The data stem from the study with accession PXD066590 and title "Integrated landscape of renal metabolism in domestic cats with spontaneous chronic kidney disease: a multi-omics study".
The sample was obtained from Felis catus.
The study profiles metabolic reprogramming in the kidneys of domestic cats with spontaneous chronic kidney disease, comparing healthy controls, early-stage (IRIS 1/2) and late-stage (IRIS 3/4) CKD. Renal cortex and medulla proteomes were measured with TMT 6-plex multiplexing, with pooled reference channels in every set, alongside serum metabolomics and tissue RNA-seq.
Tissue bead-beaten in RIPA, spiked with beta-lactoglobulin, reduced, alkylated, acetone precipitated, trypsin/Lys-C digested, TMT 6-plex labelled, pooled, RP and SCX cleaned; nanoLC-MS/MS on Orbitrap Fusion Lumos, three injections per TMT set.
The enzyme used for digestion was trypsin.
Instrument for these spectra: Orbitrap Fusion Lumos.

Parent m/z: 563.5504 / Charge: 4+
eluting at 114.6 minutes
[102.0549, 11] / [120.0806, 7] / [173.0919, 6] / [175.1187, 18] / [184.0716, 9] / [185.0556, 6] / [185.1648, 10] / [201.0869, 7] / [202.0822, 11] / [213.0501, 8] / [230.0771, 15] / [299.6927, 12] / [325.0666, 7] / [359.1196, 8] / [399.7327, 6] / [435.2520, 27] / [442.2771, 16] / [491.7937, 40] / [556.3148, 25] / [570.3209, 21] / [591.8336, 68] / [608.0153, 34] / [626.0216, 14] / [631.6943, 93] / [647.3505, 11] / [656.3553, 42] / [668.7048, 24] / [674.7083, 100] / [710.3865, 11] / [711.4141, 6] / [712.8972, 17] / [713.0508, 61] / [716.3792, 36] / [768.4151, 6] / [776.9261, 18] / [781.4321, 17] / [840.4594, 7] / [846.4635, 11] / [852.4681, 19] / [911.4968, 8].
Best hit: NDEALRQLEAELAAERPGLR
Est. probability: 99%
Other candidates: -
Theoretical neutral mass: 2250.1717 Da; Precursor mass error: +0.4 ppm; Backbone bonds with an ion: 16 of 19; Observed mass: 2250.172 Da; Stretches of unproven order: A14-E15, P17-L19
Fragment assignments:
175.1187 → y1
442.2771 → y4
299.6927 → y5++
399.7327 → y7++
435.2520 → y8++
491.7937 → y9++
556.3148 → y10++
591.8336 → y11++
656.3553 → y12++
712.8972 → y13++
776.9261 → y14++
570.3209 → y15+++
608.0153 → y16+++
631.6943 → y17+++
674.7083 → y18+++
713.0508 → y19+++
230.0771 → b2
359.1196 → b3
781.4321 → y7-NH3
852.4681 → y8-NH3
647.3505 → y12-H2O++
768.4151 → y14-NH3++
846.4635 → y15-NH3++
213.0501 → b2-NH3
202.0822 → a2
173.0919 → internal EA-CO
201.0869 → internal EA
102.0549 → imm E